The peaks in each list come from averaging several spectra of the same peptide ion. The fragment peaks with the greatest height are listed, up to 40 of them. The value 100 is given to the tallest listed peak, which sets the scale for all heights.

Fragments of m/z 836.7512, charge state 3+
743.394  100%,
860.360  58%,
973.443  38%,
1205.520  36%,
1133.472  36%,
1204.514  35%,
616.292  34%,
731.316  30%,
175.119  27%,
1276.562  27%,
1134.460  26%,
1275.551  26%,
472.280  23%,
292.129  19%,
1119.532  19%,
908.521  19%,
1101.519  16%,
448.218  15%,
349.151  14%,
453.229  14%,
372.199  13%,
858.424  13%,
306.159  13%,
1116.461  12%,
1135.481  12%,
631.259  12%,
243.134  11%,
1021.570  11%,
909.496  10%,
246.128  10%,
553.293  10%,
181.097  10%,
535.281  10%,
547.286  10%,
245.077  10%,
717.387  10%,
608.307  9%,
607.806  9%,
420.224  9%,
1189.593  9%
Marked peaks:
y7+ 743.394
y7++ 372.199
y8+ 858.424
y11+ 1189.593
b6+ 631.259
Ranked matches:
- ADESDLILEGYIAFLDPPKETTA (confidence 0.60)

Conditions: Taxon: Escherichia coli. Peptide fragmentation: HCD.